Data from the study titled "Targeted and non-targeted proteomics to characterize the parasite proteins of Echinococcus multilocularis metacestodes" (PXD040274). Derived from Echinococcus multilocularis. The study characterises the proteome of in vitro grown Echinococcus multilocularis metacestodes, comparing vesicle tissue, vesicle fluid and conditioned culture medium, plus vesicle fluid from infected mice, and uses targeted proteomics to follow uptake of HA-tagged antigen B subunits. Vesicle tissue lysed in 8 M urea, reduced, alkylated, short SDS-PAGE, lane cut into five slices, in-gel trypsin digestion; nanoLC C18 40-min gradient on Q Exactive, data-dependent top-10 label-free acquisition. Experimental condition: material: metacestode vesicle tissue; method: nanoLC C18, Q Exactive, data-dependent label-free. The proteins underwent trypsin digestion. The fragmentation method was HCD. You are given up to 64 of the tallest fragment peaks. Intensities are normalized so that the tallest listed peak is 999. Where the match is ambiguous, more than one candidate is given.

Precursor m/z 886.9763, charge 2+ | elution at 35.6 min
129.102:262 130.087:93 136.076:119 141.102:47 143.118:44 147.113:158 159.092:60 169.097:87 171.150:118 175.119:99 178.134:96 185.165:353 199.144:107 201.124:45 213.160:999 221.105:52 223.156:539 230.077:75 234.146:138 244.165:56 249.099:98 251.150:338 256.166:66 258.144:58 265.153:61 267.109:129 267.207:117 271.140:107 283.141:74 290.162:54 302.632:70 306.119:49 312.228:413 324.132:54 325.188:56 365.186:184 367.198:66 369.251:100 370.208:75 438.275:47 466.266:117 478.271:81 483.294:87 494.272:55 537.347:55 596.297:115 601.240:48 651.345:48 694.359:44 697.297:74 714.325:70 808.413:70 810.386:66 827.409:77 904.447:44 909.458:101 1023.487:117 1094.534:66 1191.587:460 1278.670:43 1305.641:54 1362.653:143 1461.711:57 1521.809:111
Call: VLVVGNPANTNCLIMSK, probability 99%
Elemental formula: C76H133N21O23S2; Error: +3.1 ppm; Explained intensity: 61%; Backbone bonds with an ion: 14 of 16; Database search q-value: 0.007; Protein's organism: Echinococcus multilocularis
Peak labels: 147.113 y_1 | 234.146 y_2 | 365.186 y_3 | 478.271 y_4 | 694.359 y_6 | 808.413 y_7 | 909.458 y_8 | 1023.487 y_9 | 1094.534 y_10 | 1191.587 y_11 | 596.297 y_11 2+ | 1305.641 y_12 | 1362.653 y_13 | 1461.711 y_14 | 213.160 b_2 | 312.228 b_3 | 129.102 y_1-H2O | 130.087 y_1-NH3 | 1521.809 b_15-H2O | 185.165 a_2 | 141.102 int. PA-CO | 169.097 int. PA | 171.150 int. VV-CO | 199.144 int. VV | 256.166 int. VVG | 271.140 int. VGN | 283.141 int. NPA | 369.251 int. LVVG | 370.208 int. VVGN | 601.240 int. PANTNC